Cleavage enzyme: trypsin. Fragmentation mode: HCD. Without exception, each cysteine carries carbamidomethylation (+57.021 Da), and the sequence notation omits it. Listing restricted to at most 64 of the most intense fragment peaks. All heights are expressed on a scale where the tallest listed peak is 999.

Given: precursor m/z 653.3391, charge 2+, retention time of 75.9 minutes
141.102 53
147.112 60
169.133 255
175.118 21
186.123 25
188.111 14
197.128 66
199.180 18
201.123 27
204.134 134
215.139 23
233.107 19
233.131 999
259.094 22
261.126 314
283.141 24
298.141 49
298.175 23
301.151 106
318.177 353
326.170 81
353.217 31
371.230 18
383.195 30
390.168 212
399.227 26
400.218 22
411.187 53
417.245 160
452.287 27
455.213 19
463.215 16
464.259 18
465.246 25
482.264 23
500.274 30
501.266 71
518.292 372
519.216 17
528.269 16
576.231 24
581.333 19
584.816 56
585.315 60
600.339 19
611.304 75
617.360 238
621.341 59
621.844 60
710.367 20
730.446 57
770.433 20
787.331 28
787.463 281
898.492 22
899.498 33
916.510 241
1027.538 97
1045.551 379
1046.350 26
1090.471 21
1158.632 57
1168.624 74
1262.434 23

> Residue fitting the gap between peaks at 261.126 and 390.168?
The gap amounts to 129.042; the matching residue is glutamate (E) at residue mass 129.043.

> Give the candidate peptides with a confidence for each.
M(ox)IEEGLVTVNGK
Assignment confidence: high, 99%
Runners-up: none in contention

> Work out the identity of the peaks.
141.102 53 ?
147.112 60 y1
169.133 255 ?
175.118 21 ?
186.123 25 y2-H2O
188.111 14 ?
197.128 66 b2-CH4SO
199.180 18 ?
201.123 27 int(VT)
204.134 134 y2
215.139 23 ?
233.107 19 ?
233.131 999 a2
259.094 22 int(EE)
261.126 314 b2
283.141 24 ?
298.141 49 ?
298.175 23 ?
301.151 106 y3-NH3
318.177 353 y3
326.170 81 b3-CH4SO
353.217 31 ?
371.230 18 int(GLVT)
383.195 30 ?
390.168 212 b3
399.227 26 ?
400.218 22 y4-NH3
411.187 53 ?
417.245 160 y4
452.287 27 ?
455.213 19 b4-CH4SO
463.215 16 ?
464.259 18 ?
465.246 25 ?
482.264 23 ?
500.274 30 ?
501.266 71 y5-NH3
518.292 372 y5
519.216 17 b4
528.269 16 ?
576.231 24 b5
581.333 19 ?
584.816 56 ?
585.315 60 ?
600.339 19 y6-NH3
611.304 75 ?
617.360 238 y6
621.341 59 p-CH4SO++
621.844 60 p-CH4SO++ iso1
710.367 20 ?
730.446 57 y7
770.433 20 y8-NH3
787.331 28 ?
787.463 281 y8
898.492 22 y9-H2O
899.498 33 ?
916.510 241 y9
1027.538 97 y10-H2O
1045.551 379 y10
1046.350 26 ?
1090.471 21 ?
1158.632 57 y11
1168.624 74 ?
1262.434 23 ?

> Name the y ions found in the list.
y1, y2, y3, y4, y5, y6, y7, y8, y9, y10 and y11.

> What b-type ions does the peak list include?
b2, b3, b4 and b5.

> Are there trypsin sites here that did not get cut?
Zero missed sites.

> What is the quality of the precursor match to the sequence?
Referenced to the computed m/z of 653.3396, the error is -0.7 ppm.